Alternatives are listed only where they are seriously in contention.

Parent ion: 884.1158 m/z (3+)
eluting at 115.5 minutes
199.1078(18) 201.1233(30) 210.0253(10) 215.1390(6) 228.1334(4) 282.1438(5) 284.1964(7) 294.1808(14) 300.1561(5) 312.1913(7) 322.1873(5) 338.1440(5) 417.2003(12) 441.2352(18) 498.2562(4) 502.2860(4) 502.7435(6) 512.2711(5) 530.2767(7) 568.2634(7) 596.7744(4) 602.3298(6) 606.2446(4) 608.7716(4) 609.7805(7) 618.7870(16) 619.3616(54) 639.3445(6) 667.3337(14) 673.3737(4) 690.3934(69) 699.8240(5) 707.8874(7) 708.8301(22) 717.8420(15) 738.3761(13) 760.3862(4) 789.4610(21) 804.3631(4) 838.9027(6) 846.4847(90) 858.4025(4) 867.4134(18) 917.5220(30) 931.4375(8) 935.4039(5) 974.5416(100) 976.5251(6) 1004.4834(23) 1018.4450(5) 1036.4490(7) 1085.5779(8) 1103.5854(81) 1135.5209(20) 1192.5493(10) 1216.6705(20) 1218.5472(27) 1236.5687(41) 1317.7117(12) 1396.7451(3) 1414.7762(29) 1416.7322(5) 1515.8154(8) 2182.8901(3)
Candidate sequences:
- TVTDLHAEHMTPTIEGAGVAPSLFR | 99%
PTMs: none | Theoretical neutral mass: 2649.3221 Da | Matched intensity: 92% | Cleavages seen: 19 of 24 | Protein's organism: Leishmania tarentolae | Measured neutral mass: 2649.326 Da | Order not fixed by the main ion series: T1-V2, T3-D4, P21-L23, F24-R25
Fragment annotation: 322.1873 = y2 | 619.3616 = y5 | 690.3934 = y6 | 789.4610 = y7 | 846.4847 = y8 | 917.5220 = y9 | 974.5416 = y10 | 1103.5854 = y11 | 1216.6705 = y12 | 1317.7117 = y13 | 1414.7762 = y14 | 707.8874 = y14^2 | 1515.8154 = y15 | 201.1233 = b2 | 417.2003 = b4 | 530.2767 = b5 | 667.3337 = b6 | 738.3761 = b7 | 867.4134 = b8 | 1004.4834 = b9 | 502.7435 = b9^2 | 1135.5209 = b10 | 568.2634 = b10^2 | 1236.5687 = b11 | 618.7870 = b11^2 | 717.8420 = b13^2 | 838.9027 = b15^2 | 931.4375 = b18^2 | 602.3298 = y5-17 | 673.3737 = y6-17 | 1085.5779 = y11-18 | 1396.7451 = y14-18 | 512.2711 = b5-18 | 1218.5472 = b11-18 | 609.7805 = b11-18^2 | 708.8301 = b13-18^2 | 858.4025 = b16-18^2 | 502.2860 = a5 | 639.3445 = a6 | 199.1078 = internal TP | 215.1390 = internal TI | 228.1334 = internal AGV | 282.1438 = internal TPT-18 | 294.1808 = internal PTI-18 | 300.1561 = internal TPT | 312.1913 = internal PTI | 338.1440 = internal HAE | 441.2352 = internal PTIE | 498.2562 = internal PTIEG

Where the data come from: Species listed for the study: Leishmania tarentolae and Trypanosoma cruzi cruzi. Digested with trypsin. Precursors were fragmented using HCD; instrument: Q Exactive.